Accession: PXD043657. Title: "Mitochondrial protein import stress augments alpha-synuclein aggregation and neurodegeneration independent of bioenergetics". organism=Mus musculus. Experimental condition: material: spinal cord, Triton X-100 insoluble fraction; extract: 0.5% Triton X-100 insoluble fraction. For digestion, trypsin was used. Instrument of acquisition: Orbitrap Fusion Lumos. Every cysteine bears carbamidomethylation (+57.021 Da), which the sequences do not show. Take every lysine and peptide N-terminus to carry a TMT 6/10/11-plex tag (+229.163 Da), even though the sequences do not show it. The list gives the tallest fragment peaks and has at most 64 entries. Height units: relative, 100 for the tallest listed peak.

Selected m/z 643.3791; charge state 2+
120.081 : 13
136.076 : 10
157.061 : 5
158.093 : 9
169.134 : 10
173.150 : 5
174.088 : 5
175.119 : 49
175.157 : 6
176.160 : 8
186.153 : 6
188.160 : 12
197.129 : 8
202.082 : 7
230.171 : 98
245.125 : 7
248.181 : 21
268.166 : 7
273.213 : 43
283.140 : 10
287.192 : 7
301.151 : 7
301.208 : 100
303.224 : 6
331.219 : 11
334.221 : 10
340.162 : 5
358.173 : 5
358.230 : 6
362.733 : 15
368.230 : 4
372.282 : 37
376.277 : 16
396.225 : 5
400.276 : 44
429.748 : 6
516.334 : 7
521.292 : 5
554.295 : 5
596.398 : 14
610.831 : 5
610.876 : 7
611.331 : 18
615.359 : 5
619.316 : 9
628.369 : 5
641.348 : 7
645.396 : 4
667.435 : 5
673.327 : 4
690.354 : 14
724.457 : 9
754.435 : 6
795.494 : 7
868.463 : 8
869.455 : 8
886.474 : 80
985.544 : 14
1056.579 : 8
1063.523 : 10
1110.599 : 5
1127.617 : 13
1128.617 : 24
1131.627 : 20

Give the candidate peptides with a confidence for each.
{"AVPVAGAASASR": 0.99}

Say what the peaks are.
b1+ at 301.208 | cleaved tag at 230.171 | y10+ at 886.474 | y1+ at 175.119 | b2+ at 400.276 | a1+ at 273.213 | a2+ at 372.282 | y8+ at 690.354 | y11+ at 985.544 | b4+ at 596.398 | int. VP-CO at 169.134 | y1-NH3+ at 158.093 | y7+ at 619.316 | b6+ at 724.457 | int. VP at 197.129 | y10-H2O+ at 868.463 | y10-NH3+ at 869.455 | b7+ at 795.494 | int. AASA at 301.151 | int. PVA at 268.166 | y2-NH3+ at 245.125 | int. PVAGA at 396.225 | b5+ at 667.435 | y8-NH3+ at 673.327

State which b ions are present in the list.
b1, b2, b4, b5, b6 and b7.

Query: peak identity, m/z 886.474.
Ion: y10+. m/z: 886.474. Corresponds to the last 10 residues (PVAGAASASR), charge 1+.

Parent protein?
VPS10 domain-containing receptor SorCS2 (Sorcs2, Q9EPR5), residues 118 to 129.